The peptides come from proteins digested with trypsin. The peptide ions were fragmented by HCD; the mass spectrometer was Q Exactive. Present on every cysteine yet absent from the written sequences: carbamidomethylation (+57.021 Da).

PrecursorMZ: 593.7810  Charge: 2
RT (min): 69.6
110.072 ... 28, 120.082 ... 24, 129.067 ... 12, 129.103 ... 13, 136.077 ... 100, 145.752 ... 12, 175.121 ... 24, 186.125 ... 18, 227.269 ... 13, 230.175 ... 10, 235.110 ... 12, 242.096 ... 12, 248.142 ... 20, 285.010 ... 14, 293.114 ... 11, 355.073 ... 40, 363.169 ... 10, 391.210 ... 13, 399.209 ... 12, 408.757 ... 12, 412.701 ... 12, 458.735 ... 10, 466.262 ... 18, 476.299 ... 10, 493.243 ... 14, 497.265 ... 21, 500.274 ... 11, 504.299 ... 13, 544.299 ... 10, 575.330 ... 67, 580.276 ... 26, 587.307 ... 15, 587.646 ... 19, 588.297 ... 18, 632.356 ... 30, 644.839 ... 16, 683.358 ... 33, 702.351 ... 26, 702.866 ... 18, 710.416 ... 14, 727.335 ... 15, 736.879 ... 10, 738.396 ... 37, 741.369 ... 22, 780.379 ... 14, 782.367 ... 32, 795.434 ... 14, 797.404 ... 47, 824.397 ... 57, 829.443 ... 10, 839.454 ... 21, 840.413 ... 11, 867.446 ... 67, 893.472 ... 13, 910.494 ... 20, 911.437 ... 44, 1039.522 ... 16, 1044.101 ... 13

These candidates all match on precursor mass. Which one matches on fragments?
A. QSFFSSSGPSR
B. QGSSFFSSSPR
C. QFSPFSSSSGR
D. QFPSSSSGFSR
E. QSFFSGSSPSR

C, namely QFSPFSSSSGR. Matching the b and y ions to the spectrum gives 4 for A, 1 for B, 8 for C, 3 for D and 4 for E.

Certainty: 99%
Peak labels: y1 at 175.121, y5 at 493.243, y6 at 580.276, y7 at 727.335, y8 at 824.397, y8++ at 412.701, y9 at 911.437, b3 at 363.169, a2 at 248.142, F immonium at 120.082